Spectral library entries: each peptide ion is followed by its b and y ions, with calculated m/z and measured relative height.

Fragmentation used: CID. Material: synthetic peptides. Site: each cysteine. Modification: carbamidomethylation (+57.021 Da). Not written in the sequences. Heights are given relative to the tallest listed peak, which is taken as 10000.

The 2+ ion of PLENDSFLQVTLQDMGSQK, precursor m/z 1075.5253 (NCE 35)
(340.1867,373) b3
(362.2034,246) y3
(419.2249,607) y4
(454.2296,518) b4
(504.2449,22) y9 2+
(550.2654,2009) y5
(569.2566,2430) b5
(617.8085,36) y11 2+
(656.2886,307) b6
(665.2923,2330) y6
(674.3505,40) y12 2+
(747.8847,73) y13 2+
(791.4007,158) y14 2+
(793.3509,2681) y7
(803.3570,648) b7
(906.4349,2891) y8
(916.4411,999) b8
(970.4569,261) y17 2+
(1007.4826,10000) y9
(1044.4996,2078) b9
(1106.5510,5122) y10
(1143.5681,3242) b10
(1234.6096,3977) y11
(1244.6157,967) b11
(1347.6937,3713) y12
(1357.6998,731) b12
(1485.7584,823) b13
(1494.7621,1302) y13
(1581.7941,2216) y14
(1600.7853,1004) b14
(1696.8210,525) y15
(1731.8258,314) b15
(1788.8473,112) b16
(1810.8640,541) y16
(1875.8793,61) b17
(1939.9066,88) y17

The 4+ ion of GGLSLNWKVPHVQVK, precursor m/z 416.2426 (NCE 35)
(123.5942,8) y2 2+
(147.1128,420) y1
(187.6235,336) y3 2+
(204.1272,116) y5 3+
(228.1343,10000) b3
(236.4781,24) y6 3+
(237.1577,792) y4 2+
(246.1812,654) y2
(269.5009,537) y7 3+
(305.6872,561) y5 2+
(312.1993,407) y8 3+
(315.1663,4851) b4
(354.2136,1815) y6 2+
(374.2257,1693) y9 3+
(374.2398,1693) y3
(403.7478,2242) y7 2+
(428.7374,656) b8 2+
(430.2435,405) b12 3+
(449.9347,122) y11 3+
(467.7953,3018) y8 2+
(472.9297,120) b13 3+
(473.3082,7261) y4
(478.9454,3782) y12 3+
(505.9525,732) b14 3+
(526.7980,178) b10 2+
(535.6472,4436) y14 3+
(542.2933,324) b6
(560.8349,2341) y9 2+
(595.3275,1086) b11 2+
(610.3671,660) y5
(617.8564,4360) y10 2+
(644.8617,764) b12 2+
(674.3984,1562) y11 2+
(707.4199,910) y6
(708.8909,674) b13 2+
(717.9144,1017) y12 2+
(728.3726,367) b7
(774.4565,16) y13 2+
(802.9672,27) y14 2+
(806.4883,123) y7
(955.5359,29) b9

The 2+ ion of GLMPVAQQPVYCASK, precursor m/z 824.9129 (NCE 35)
(234.1448,20) y2
(302.1533,72) b3
(305.1819,55) y3
(399.2061,65) b4
(465.2126,573) y4
(498.2745,193) b5
(569.3116,466) b6
(576.2793,64) y10 2+
(625.8135,22) y11 2+
(628.2759,655) y5
(674.3399,10000) y12 2+
(697.3702,470) b7
(727.3444,63) y6
(739.8602,1979) y13 2+
(796.4022,37) y14 2+
(922.4815,16) b9
(952.4557,881) y8
(1021.5499,293) b10
(1080.5143,797) y9
(1151.5514,815) y10
(1184.6133,461) b11
(1250.6198,100) y11
(1344.6439,125) b12
(1347.6726,774) y12
(1415.6810,165) b13
(1478.7130,12) y13
(1502.7130,75) b14

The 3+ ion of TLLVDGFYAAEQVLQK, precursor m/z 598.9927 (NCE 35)
(215.1390,1062) b2
(244.1656,323) y4 2+
(275.1714,1620) y2
(308.1949,161) y5 2+
(328.2231,809) b3
(388.2554,1731) y3
(408.2347,1014) y7 2+
(427.2915,846) b4
(487.3239,1536) y4
(525.2849,1165) y9 2+
(542.3184,2520) b5
(598.8192,12) y10 2+
(599.3399,12) b6
(615.3824,1783) y5
(627.3299,141) y11 2+
(684.8433,994) y12 2+
(734.3776,2416) y13 2+
(744.4250,2620) y6
(746.4083,2544) b7
(790.9196,10000) y14 2+
(815.4622,1647) y7
(847.4616,438) y15 2+
(886.4993,681) y8
(909.4716,1597) b8
(980.5088,1659) b9
(1049.5626,202) y9
(1051.5459,1033) b10
(1180.5885,217) b11
(1196.6310,28) y10
(1253.6525,39) y11
(1308.6471,621) b12
(1407.7155,529) b13
(1520.7996,66) b14

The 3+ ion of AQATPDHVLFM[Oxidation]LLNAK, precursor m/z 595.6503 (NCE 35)
(200.1030,884) b2
(218.1499,51) y2
(223.1421,18) y4 2+
(271.1401,275) b3
(332.1928,314) y3
(353.2018,135) y6 2+
(361.1668,47) b7 2+
(372.1878,295) b4
(426.7360,324) y7 2+
(445.2769,265) y4
(467.2431,442) b9 2+
(469.2405,56) b5
(483.2781,500) y8 2+
(532.8123,274) y9 2+
(540.7773,266) b10 2+
(558.3610,383) y5
(584.2675,2230) b6
(601.3417,61) y10 2+
(614.2950,310) b11 2+
(658.8552,46) y11 2+
(670.8370,341) b12 2+
(705.3964,422) y6
(707.3816,2148) y12 2+
(721.3264,122) b7
(727.3790,269) b13 2+
(757.9054,2510) y13 2+
(784.4005,3076) b14 2+
(793.4240,10000) y14 2+
(819.9191,79) b15 2+
(820.3948,289) b8
(852.4648,504) y7
(857.4532,45) y15 2+
(933.4789,113) b9
(965.5488,288) y8
(1064.6173,30) y9
(1080.5472,26) b10
(1201.6761,8) y10
(1227.5826,3) b11

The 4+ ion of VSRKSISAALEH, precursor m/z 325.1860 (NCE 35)
(143.0633,159) y2 2+
(156.0768,809) y1
(157.7728,222) b4 3+
(172.1080,41) b3 2+
(186.7835,80) b5 3+
(187.1077,80) b2
(199.6053,2664) y3 2+
(224.4781,28) b6 3+
(235.1239,2350) y4 2+
(236.1555,152) b4 2+
(253.4888,224) b7 3+
(270.6425,253) y5 2+
(277.1678,591) b8 3+
(285.1194,1722) y2
(300.8469,5352) b9 3+
(314.1585,95) y6 2+
(319.1784,187) y9 3+
(336.2136,77) b6 2+
(338.5416,273) b10 3+
(343.2088,48) b3
(370.7005,420) y7 2+
(379.7296,1091) b7 2+
(381.5558,177) b11 3+
(398.2034,7139) y3
(400.2228,454) y11 3+
(415.2481,10000) b8 2+
(450.7667,5845) b9 2+
(469.2405,969) y4
(471.3038,78) b4
(478.2640,22) y9 2+
(507.3087,52) b10 2+
(540.2776,53) y5
(558.3358,25) b5
(627.3097,2) y6
(671.4199,8) b6
(758.4519,8) b7

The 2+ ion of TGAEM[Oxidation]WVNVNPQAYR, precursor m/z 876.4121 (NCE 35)
(338.1823,668) y2
(359.1561,104) b4
(409.2194,610) y3
(424.2247,63) y7 2+
(481.2462,23) y8 2+
(506.1915,430) b5
(537.2780,334) y4
(623.8200,45) y10 2+
(634.3307,8384) y5
(692.2708,798) b6
(697.3377,242) y11 2+
(748.3737,10000) y6
(761.8590,243) y12 2+
(791.3392,2820) b7
(797.3776,126) y13 2+
(847.4421,2162) y7
(905.3822,641) b8
(961.4850,8823) y8
(1004.4506,4250) b9
(1060.5535,3652) y9
(1118.4935,2549) b10
(1215.5463,128) b11
(1246.6327,2194) y10
(1343.6049,389) b12
(1393.6681,525) y11
(1414.6420,543) b13
(1522.7107,22) y12
(1577.7053,496) b14
(1593.7478,2) y13
(1650.7693,2) y14

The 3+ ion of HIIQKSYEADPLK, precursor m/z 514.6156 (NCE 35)
(147.1128,241) y1
(179.1284,31) y3 2+
(251.1503,1820) b2
(260.1969,278) y2
(272.1605,106) y5 2+
(336.6818,169) y6 2+
(354.2136,299) b6 2+
(357.2496,10000) y3
(364.2343,583) b3
(418.2134,267) y7 2+
(435.7452,380) b7 2+
(461.7295,427) y8 2+
(472.2766,272) y4
(492.2929,1146) b4
(500.2665,853) b8 2+
(525.7769,121) y9 2+
(535.7851,155) b9 2+
(543.3137,630) y5
(589.8062,331) y10 2+
(593.2986,9858) b10 2+
(620.3879,1163) b5
(641.8250,278) b11 2+
(646.3483,5137) y11 2+
(672.3563,1165) y6
(698.3670,2378) b12 2+
(702.8903,2257) y12 2+
(707.4199,905) b6
(835.4196,639) y7
(870.4832,61) b7
(922.4517,594) y8
(999.5258,18) b8
(1050.5466,204) y9
(1070.5629,9) b9
(1178.6052,18) y10
(1185.5898,60) b10
(1282.6426,5) b11

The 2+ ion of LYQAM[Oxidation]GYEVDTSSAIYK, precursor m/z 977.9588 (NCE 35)
(277.1547,96) b2
(310.1761,998) y2
(405.2133,1013) b3
(423.2602,949) y3
(476.2504,677) b4
(492.2558,153) y9 2+
(494.2973,651) y4
(581.3293,1187) y5
(623.2858,2200) b5
(638.3088,89) y11 2+
(668.3614,2004) y6
(680.3073,866) b6
(740.3372,604) y13 2+
(769.4091,3450) y7
(775.8558,776) y14 2+
(839.8851,5449) y15 2+
(843.3705,3140) b7
(884.4360,9834) y8
(921.4167,986) y16 2+
(972.4131,30) b8
(983.5044,1543) y9
(1071.4816,3911) b9
(1112.5470,8599) y10
(1186.5085,1962) b10
(1275.6104,2817) y11
(1287.5562,971) b11
(1332.6318,10000) y12
(1374.5883,449) b12
(1461.6202,518) b13
(1479.6672,4587) y13
(1532.6573,1428) b14
(1550.7043,4280) y14
(1645.7415,2258) b15
(1678.7629,189) y15
(1808.8047,755) b16

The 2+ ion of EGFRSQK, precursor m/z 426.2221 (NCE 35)
(147.1128,1470) y1
(187.0713,716) b2
(275.1714,379) y2
(289.1401,260) b5 2+
(333.1901,745) y5 2+
(334.1397,520) b3
(353.1694,1078) b6 2+
(361.7008,10000) y6 2+
(362.2034,10000) y3
(490.2408,500) b4
(518.3045,737) y4
(577.2729,1037) b5
(665.3729,364) y5
(705.3315,4309) b6
(722.3944,984) y6

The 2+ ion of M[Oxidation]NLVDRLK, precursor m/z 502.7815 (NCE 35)
(147.1128,372) y1
(260.1969,646) y2
(262.0856,5112) b2
(266.1661,207) y4 2+
(372.2423,859) y6 2+
(373.1867,801) b6 2+
(375.1697,7476) b3
(416.2980,10000) y3
(429.2638,1512) y7 2+
(429.7287,1512) b7 2+
(474.2381,3147) b4
(531.3250,5259) y4
(589.2650,3904) b5
(630.3933,9697) y5
(743.4774,5405) y6
(745.3661,1462) b6
(857.5203,745) y7
(858.4502,4194) b7

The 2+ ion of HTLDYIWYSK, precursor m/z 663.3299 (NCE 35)
(234.1448,1305) y2
(239.1139,2145) b2
(315.6477,52) b5 2+
(352.1979,219) b3
(397.2082,2201) y3
(430.2211,11) y6 2+
(465.2294,159) b7 2+
(467.2249,1608) b4
(487.7346,89) y7 2+
(544.2766,104) y8 2+
(546.7611,128) b8 2+
(583.2875,3215) y4
(590.2771,231) b9 2+
(594.8004,92) y9 2+
(630.2882,766) b5
(696.3715,839) y5
(743.3723,2185) b6
(859.4349,4023) y6
(929.4516,2102) b7
(974.4618,2878) y7
(1087.5459,10000) y8
(1092.5149,1848) b8
(1179.5470,986) b9
(1188.5935,5356) y9

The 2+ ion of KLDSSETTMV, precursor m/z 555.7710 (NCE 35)
(242.1863,328) b2
(249.1267,2123) y2
(266.1423,128) b5 2+
(350.1744,782) y3
(357.2133,811) b3
(381.1874,200) b7 2+
(431.7113,1149) b8 2+
(444.2453,634) b4
(451.2221,1371) y4
(497.2315,10000) b9 2+
(531.2773,1333) b5
(580.2647,473) y5
(660.3199,1875) b6
(667.2967,587) y6
(754.3287,499) y7
(761.3676,2065) b7
(862.4153,8218) b8
(869.3557,435) y8
(982.4398,387) y9
(993.4557,8066) b9

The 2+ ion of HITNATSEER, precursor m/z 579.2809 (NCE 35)
(175.1190,312) y1
(251.1503,2791) b2
(269.1426,112) b5 2+
(304.1616,1783) y2
(311.1456,16) y5 2+
(352.1979,181) b3
(403.6856,24) y7 2+
(433.2041,57) y3
(466.2408,278) b4
(492.2251,105) b9 2+
(510.7515,156) y9 2+
(520.2361,596) y4
(537.2780,716) b5
(621.2839,1006) y5
(638.3256,392) b6
(692.3210,687) y6
(725.3577,128) b7
(806.3639,1873) y7
(854.4003,1793) b8
(907.4116,10000) y8
(983.4429,615) b9
(1020.4956,2986) y9